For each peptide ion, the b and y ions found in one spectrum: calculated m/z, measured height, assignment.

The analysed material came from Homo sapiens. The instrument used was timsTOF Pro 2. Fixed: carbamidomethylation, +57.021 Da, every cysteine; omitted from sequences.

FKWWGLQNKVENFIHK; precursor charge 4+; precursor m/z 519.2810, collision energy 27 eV
<peaks>
#1 [564.8116,9999] "y9 2+"
#2 [628.8409,8764] "y10 2+"
#3 [276.1707,6742] "b2"
#4 [658.3671,6630] "y5"
#5 [544.3242,5844] "y4"
#6 [284.1717,5170] "y2"
#7 [644.3535,4831] "b10 2+"
#8 [886.4781,3484] "y7"
#9 [818.4348,2247] "b6"
#10 [787.4097,1461] "y6"
#11 [648.3293,1124] "b4"
#12 [705.3508,1124] "b5"
</peaks>

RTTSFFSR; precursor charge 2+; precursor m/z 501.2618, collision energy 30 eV
<peaks>
#1 [845.4152,9999] "y7"
#2 [593.3042,8432] "b5"
#3 [409.2194,6987] "y3"
#4 [740.3726,6142] "b6"
#5 [446.2358,4458] "b4"
#6 [359.2037,3855] "b3"
#7 [643.3198,3012] "y5"
#8 [827.4046,2651] "b7"
#9 [744.3675,1566] "y6"
#10 [556.2878,1445] "y4"
</peaks>

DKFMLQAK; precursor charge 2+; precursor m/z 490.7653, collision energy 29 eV
<peaks>
#1 [737.4015,9999] "y6"
#2 [522.2381,8627] "b4"
#3 [459.2926,8432] "y4"
#4 [391.1976,7060] "b3"
#5 [590.3331,5292] "y5"
#6 [346.2085,4902] "y3"
#7 [244.1292,2744] "b2"
</peaks>

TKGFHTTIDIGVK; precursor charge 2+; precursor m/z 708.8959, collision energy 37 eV
<peaks>
#1 [1187.6418,9999] "y11"
#2 [416.2867,8378] "y4"
#3 [745.4454,5268] "y7"
#4 [672.3464,5000] "b6"
#5 [571.2987,4460] "b5"
#6 [531.3137,4392] "y5"
#7 [886.4781,4323] "b8"
#8 [1001.5051,4189] "b9"
#9 [1270.6790,4121] "b12"
#10 [983.5520,3647] "y9"
#11 [846.4931,3581] "y8"
#12 [1114.5891,3444] "b10"
#13 [1130.6205,3176] "y10"
#14 [434.2398,3108] "b4"
#15 [230.1499,3039] "b2"
#16 [1171.6106,2568] "b11"
#17 [303.2027,1959] "y3"
#18 [644.3978,1621] "y6"
#19 [773.3940,1554] "b7"
#20 [246.1812,1418] "y2"
#21 [1315.7368,1418] "y12"
</peaks>

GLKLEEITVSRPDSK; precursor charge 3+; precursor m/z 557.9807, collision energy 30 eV
<peaks>
#1 [501.7826,9999] "y9 2+"
#2 [345.1825,6533] "y6 2+"
#3 [1002.5579,6371] "y9"
#4 [687.3672,6127] "y12 2+"
#5 [788.4261,6049] "y7"
#6 [299.2078,5483] "b3"
#7 [889.4738,5483] "y8"
#8 [670.3770,5161] "b6"
#9 [412.2918,4838] "b4"
#10 [783.4611,4758] "b7"
#11 [445.2405,4677] "y8 2+"
#12 [689.3577,4113] "y6"
#13 [1131.6005,3791] "y10"
#14 [630.8251,3305] "y11 2+"
#15 [719.8986,2903] "b13 2+"
#16 [394.7167,2822] "y7 2+"
#17 [234.1448,2661] "y2"
#18 [602.3256,1936] "y5"
#19 [446.2245,1774] "y4"
#20 [751.4147,1774] "y13 2+"
#21 [1260.6431,1774] "y11"
#22 [541.3344,1612] "b5"
#23 [442.7580,968] "b8 2+"
#24 [566.3038,968] "y10 2+"
#25 [613.8588,968] "b11 2+"
#26 [983.5771,806] "b9"
</peaks>

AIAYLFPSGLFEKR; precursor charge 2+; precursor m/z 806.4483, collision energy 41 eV
<peaks>
#1 [256.1656,9999] "b3"
#2 [1080.5836,7114] "y9"
#3 [749.4304,6391] "y6"
#4 [679.3813,5053] "b6"
#5 [933.5153,4536] "y8"
#6 [419.2289,4123] "b4"
#7 [1193.6677,2680] "y10"
#8 [1356.7311,2268] "y11"
#9 [432.2565,2062] "y3"
#10 [1427.7682,1340] "y12"
#11 [836.4625,1031] "y7"
</peaks>

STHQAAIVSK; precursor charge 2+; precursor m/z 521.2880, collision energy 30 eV
<peaks>
#1 [596.2787,9999] "b6"
#2 [333.2133,5854] "y3"
#3 [525.2416,4960] "b5"
#4 [716.4301,4223] "y7"
#5 [709.3628,4145] "b7"
#6 [588.3715,3823] "y6"
#7 [454.2045,3049] "b4"
#8 [326.1459,2942] "b3"
#9 [446.2973,1698] "y4"
#10 [517.3344,1564] "y5"
#11 [853.4890,1377] "y8"
#12 [234.1448,1136] "y2"
#13 [808.4312,788] "b8"
#14 [895.4632,561] "b9"
</peaks>

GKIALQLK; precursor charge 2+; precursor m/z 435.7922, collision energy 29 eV
<peaks>
#1 [388.2554,9999] "y3"
#2 [501.3395,8442] "y4"
#3 [572.3766,7660] "y5"
#4 [483.3289,7270] "b5"
#5 [370.2449,2986] "b4"
#6 [299.2078,1428] "b3"
#7 [685.4607,1428] "y6"
#8 [724.4716,1428] "b7"
</peaks>

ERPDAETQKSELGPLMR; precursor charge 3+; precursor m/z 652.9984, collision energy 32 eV
<peaks>
#1 [579.8186,9999] "y10 2+"
#2 [573.3177,9130] "y5"
#3 [686.4018,8549] "y6"
#4 [498.2307,7826] "b4"
#5 [698.3104,5795] "b6"
#6 [569.2678,4492] "b5"
#7 [1030.5714,4492] "y9"
#8 [528.2595,4057] "b9 2+"
#9 [799.3581,4057] "b7"
#10 [286.1510,3767] "b2"
#11 [343.7045,3479] "y6 2+"
#12 [927.4166,3332] "b8"
#13 [571.7755,3188] "b10 2+"
#14 [636.2968,3188] "b11 2+"
#15 [902.4764,2174] "y8"
#16 [516.2963,1883] "y4"
#17 [815.4444,1594] "y7"
</peaks>

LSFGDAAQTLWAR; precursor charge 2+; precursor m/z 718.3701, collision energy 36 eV
<peaks>
#1 [520.2402,9999] "b5"
#2 [246.1561,8857] "y2"
#3 [916.4999,8568] "y8"
#4 [545.3195,7856] "y4"
#5 [646.3671,7856] "y5"
#6 [774.4257,6855] "y6"
#7 [1031.5269,5859] "y9"
#8 [1088.5483,5712] "y10"
#9 [1235.6167,3142] "y11"
#10 [432.2354,1857] "y3"
#11 [591.2773,1571] "b6"
#12 [845.4628,1428] "y7"
#13 [1322.6488,1428] "y12"
</peaks>

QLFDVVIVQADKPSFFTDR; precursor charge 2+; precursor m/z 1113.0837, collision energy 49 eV
<peaks>
#1 [242.1499,9999] "b2"
#2 [869.4152,6957] "y7"
#3 [1523.7853,4926] "y13"
#4 [1112.5371,4782] "y9"
#5 [1622.8536,4492] "y14"
#6 [538.2620,4348] "y4"
#7 [504.2453,4204] "b4"
#8 [914.5346,3767] "b8"
#9 [685.3304,3479] "y5"
#10 [702.3821,3044] "b6"
#11 [1311.6328,2029] "y11"
#12 [603.3137,1739] "b5"
#13 [997.5101,1739] "y8"
#14 [1183.5742,1739] "y10"
#15 [815.4662,1449] "b7"
#16 [1113.6302,1449] "b10"
#17 [1410.7012,1449] "y12"
</peaks>

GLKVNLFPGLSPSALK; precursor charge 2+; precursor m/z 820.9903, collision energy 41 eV
<peaks>
#1 [772.4716,9999] "b7"
#2 [602.3508,9853] "y6"
#3 [1243.7045,7353] "y12"
#4 [869.5091,6762] "y9"
#5 [260.1969,6176] "y2"
#6 [869.5244,6030] "b8"
#7 [926.5458,5439] "b9"
#8 [772.4564,5292] "y8"
#9 [1016.5775,3823] "y10"
#10 [398.2762,1617] "b4"
#11 [515.3188,1617] "y5"
#12 [625.4032,1617] "b6"
#13 [1039.6299,1471] "b10"
#14 [1129.6616,1471] "y11"
</peaks>

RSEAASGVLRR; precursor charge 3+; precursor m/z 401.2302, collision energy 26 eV
<peaks>
#1 [444.2201,9999] "b4"
#2 [523.2911,9960] "y10 2+"
#3 [600.3940,5532] "y5"
#4 [373.1830,4548] "b3"
#5 [300.7007,4138] "y5 2+"
#6 [514.2858,4016] "b10 2+"
#7 [515.2573,3484] "b5"
#8 [479.7751,2990] "y9 2+"
#9 [659.3107,2868] "b7"
#10 [379.7352,2458] "y7 2+"
#11 [436.2352,2458] "b9 2+"
#12 [415.2538,2254] "y8 2+"
#13 [444.3041,2254] "y3"
#14 [602.2892,2171] "b6"
#15 [344.2166,1968] "y6 2+"
#16 [543.3726,1763] "y4"
#17 [758.4631,1598] "y7"
#18 [758.3792,1516] "b8"
#19 [871.4632,942] "b9"
#20 [687.4260,451] "y6"
</peaks>